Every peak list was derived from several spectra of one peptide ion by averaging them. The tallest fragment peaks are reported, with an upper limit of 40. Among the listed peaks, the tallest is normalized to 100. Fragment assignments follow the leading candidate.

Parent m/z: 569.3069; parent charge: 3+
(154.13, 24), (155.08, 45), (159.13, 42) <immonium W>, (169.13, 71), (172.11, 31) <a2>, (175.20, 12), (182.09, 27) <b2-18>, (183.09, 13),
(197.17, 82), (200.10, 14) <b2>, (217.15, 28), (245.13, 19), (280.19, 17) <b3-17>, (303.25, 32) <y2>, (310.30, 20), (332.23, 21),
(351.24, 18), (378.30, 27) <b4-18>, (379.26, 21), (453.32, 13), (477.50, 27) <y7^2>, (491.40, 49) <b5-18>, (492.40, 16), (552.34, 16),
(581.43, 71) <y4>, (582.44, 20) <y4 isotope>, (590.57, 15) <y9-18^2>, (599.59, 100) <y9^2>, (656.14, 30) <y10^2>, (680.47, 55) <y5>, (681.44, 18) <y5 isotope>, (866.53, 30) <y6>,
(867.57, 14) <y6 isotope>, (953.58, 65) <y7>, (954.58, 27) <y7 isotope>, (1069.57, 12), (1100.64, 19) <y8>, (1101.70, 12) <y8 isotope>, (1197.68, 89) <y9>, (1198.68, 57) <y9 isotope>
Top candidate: QAPVIPFSWVYDRK
Match probability: 99%
Chemical formula: C82H120N20O20
Theoretical neutral mass: 1704.8988 Da
Share of listed intensity explained: 67%
Residues whose order the peaks leave open: Q1-A2, P3-V4, Y11-D12, R13-K14

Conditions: Sample species: Zea mays. The fragments were produced by HCD. Fragments were measured at unit resolution, so match them within 0.5 m/z.